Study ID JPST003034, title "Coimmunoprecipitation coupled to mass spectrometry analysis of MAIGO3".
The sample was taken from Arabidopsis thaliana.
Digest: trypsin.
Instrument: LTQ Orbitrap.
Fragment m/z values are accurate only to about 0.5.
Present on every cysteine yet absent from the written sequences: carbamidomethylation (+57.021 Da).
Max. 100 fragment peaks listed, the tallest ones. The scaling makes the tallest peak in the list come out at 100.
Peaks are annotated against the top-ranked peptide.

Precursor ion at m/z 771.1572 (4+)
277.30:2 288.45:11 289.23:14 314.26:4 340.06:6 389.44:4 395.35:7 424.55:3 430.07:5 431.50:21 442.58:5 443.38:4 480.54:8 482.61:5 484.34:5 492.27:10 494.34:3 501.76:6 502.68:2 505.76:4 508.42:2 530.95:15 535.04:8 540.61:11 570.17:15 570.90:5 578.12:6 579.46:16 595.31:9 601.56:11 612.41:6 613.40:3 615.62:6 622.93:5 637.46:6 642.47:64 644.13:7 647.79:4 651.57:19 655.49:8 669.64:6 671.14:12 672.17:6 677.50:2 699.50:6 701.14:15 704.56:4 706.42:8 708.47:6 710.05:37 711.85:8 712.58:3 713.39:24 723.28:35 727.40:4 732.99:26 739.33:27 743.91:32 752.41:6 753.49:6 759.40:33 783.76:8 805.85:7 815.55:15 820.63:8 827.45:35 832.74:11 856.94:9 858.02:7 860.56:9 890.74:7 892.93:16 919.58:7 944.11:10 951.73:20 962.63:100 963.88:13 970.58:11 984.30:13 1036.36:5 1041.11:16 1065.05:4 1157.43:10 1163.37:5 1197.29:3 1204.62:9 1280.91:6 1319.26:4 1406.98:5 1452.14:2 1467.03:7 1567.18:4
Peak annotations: 480.54 y8++, 505.76 b8++, 579.46 b9++, 622.93 y11++, 642.47 y18+++, 651.57 y12++, 704.56 y6, 832.74 b14++, 860.56 y7, 890.74 b15++, 962.63 y18++, 1036.36 y19++, 1157.43 b9
Best hit: RMPTFFETFPVVLVDGDGIVRADVPFR picked at isotope +1 [long shot, 35%]